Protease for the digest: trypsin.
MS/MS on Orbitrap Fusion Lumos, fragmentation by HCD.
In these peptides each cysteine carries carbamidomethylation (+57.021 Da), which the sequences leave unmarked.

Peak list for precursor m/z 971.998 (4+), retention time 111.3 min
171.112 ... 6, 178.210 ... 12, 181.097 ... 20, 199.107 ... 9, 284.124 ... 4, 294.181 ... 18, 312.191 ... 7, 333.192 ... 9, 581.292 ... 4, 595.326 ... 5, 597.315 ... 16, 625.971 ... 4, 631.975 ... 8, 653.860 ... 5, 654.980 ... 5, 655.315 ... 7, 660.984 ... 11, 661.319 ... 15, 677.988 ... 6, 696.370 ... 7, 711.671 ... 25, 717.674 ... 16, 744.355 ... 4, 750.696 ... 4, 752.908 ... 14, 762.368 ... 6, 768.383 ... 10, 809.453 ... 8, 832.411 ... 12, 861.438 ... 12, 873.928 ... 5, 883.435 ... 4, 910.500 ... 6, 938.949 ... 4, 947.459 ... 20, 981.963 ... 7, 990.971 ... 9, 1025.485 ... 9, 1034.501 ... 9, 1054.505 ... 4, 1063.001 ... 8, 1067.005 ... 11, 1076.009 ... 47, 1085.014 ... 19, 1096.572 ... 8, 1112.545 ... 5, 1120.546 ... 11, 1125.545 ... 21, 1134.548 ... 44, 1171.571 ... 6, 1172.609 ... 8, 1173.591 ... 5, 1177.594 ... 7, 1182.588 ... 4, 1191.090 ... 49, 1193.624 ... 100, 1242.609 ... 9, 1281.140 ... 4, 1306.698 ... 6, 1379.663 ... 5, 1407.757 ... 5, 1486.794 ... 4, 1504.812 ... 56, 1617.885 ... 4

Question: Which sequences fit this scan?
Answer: NMATRPYSIHAHGVQTESSTVIPTLPGETLTYVWK (confidence 99%)

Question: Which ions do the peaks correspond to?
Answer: y2 = 333.192, y4 = 595.326, y5 = 696.370, y6 = 809.453, y7 = 910.500, y9 = 1096.572, y10 = 1193.624, y10^2 = 597.315, y11 = 1306.698, y11^2 = 653.860, y12 = 1407.757, y13 = 1504.812, y13^2 = 752.908, y14 = 1617.885, b10 = 1171.571, b11 = 1242.609, b12 = 1379.663, b14^2 = 768.383, b15^2 = 832.411, b17^2 = 947.459, b17^3 = 631.975, b18^2 = 990.971, b18^3 = 660.984, b20^2 = 1085.014, b21^2 = 1134.548, b22^2 = 1191.090, y13-H2O = 1486.794, b16-H2O^2 = 873.928, b17-NH3^2 = 938.949, b18-H2O^2 = 981.963, b19-H2O^2 = 1025.485, b20-H2O^2 = 1076.009, b21-H2O^2 = 1125.545, b24-H2O^2 = 1281.140, internal-PT-CO = 171.112, internal-PT-H2O = 181.097, internal-PT = 199.107, internal-PGE = 284.124, internal-IPT-H2O = 294.181, internal-IPT = 312.191, b18^3+i = 661.319

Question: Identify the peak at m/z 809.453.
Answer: Assignment for m/z 809.453: y6, i.e. the last 6 residues (LTYVWK), charge 1+.